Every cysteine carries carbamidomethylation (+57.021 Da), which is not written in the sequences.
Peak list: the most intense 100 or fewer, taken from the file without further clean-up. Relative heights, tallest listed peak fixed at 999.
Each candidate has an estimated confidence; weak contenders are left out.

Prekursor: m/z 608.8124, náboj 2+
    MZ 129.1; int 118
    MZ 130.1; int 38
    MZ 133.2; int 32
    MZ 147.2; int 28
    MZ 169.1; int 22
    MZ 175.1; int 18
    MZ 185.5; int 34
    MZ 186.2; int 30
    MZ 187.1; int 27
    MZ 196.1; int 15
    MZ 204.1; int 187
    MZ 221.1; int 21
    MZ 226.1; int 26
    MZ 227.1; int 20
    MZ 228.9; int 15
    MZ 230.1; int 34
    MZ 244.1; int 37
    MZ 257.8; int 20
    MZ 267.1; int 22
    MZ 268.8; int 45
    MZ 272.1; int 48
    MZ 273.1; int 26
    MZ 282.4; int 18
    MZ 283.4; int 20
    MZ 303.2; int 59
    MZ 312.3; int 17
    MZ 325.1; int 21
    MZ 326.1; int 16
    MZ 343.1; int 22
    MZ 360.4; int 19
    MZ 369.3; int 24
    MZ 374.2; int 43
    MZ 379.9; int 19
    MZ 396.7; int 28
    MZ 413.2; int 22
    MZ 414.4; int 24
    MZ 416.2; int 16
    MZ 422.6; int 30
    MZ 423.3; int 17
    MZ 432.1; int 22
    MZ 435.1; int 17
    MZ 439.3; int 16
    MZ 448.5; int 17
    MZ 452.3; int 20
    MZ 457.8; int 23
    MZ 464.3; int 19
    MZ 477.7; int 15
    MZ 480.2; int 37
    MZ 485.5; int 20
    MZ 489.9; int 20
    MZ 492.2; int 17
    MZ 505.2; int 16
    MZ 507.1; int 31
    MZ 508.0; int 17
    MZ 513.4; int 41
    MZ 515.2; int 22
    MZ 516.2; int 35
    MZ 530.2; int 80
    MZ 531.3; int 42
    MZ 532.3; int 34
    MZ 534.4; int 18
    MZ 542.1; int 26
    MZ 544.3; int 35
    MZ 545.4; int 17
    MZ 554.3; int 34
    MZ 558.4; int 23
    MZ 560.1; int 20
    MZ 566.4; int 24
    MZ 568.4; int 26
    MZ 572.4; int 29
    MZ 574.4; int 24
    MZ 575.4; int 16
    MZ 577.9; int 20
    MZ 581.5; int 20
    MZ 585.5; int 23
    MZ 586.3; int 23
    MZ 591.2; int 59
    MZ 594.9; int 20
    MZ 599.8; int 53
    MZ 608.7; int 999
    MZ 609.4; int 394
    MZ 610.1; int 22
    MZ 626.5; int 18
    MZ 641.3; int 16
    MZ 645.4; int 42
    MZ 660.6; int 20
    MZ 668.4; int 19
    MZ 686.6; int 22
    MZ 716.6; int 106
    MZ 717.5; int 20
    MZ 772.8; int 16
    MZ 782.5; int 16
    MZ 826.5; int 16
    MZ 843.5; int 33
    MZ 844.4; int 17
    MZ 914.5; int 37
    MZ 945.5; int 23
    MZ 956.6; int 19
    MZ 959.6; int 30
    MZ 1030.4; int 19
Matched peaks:
| m/z | ion |
|---|---|
| 129.1 | y(1)-18 |
| 147.2 | y(1) |
| 169.1 | b(2)-18 |
| 204.1 | y(2) |
| 230.1 | a(3) |
| 303.2 | y(3) |
| 374.2 | y(4) |
| 554.3 | b(6)-18 |
| 574.4 | y(6) |
| 599.8 | precursor-18^2 |
| 645.4 | y(7) |
| 716.6 | y(8) |
| 717.5 | y(8) iso1 |
| 843.5 | b(9) |
| 844.4 | b(9) iso1 |
| 914.5 | b(10) |
| 959.6 | y(10) |
Candidate: [Formyl]-TGADKAAAEAVGK
Assignment confidence: 85%
Could also be: other - 15%
Modifications: formylation on the N-terminus
Precursor mass error: +0.6 ppm
Share of listed intensity explained: 21%
Bond coverage: 8 of 12
Protein's organism: Methylorubrum extorquens
Precursor neutral mass: 1215.610 Da
Order not shown by the fragments: T1-A3, D4-K5, A8-E9

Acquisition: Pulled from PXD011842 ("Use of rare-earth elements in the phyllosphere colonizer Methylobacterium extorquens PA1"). The origin of the sample is Methylorubrum extorquens PA1. Recorded for this sample: strain: PA1; material: bacterial cells. Cleavage enzyme: trypsin. The mass spectrometer used was Orbitrap Fusion, with HCD as the fragmentation method. Expect fragment mass errors of up to 0.5 m/z.